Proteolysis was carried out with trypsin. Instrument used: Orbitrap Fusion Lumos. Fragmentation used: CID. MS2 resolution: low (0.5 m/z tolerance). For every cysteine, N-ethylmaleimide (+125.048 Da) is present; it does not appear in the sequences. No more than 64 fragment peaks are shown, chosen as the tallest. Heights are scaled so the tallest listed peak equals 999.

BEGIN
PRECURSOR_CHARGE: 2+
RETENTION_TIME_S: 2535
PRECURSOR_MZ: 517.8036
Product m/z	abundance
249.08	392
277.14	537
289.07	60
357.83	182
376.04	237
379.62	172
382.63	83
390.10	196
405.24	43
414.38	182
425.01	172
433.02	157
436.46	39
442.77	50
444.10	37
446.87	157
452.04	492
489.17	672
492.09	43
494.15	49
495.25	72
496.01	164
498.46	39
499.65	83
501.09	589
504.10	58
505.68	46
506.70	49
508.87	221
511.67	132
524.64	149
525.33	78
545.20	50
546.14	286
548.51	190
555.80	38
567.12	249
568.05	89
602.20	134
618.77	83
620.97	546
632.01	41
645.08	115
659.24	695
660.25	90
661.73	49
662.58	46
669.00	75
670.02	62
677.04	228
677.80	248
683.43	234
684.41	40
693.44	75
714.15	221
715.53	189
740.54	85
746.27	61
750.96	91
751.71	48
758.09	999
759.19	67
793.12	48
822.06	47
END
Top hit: YLVGIVTNR [high, 99%]
Mods: none | Elemental formula: C47H79N13O13 | Error: +0.6 ppm | Share of listed intensity explained: 35% | Bond coverage: 6 of 8
Explained peaks: y6 at 659.24, y4 at 489.17, b2 at 277.14, a2 at 249.08, b5 at 546.14, b3 at 376.04, parent-H2O++ at 508.87, y3 at 390.10, y7++ at 379.62, b4 at 433.02, y5 at 602.20, y6 isotope at 660.25, b7 at 746.27, y2 at 289.07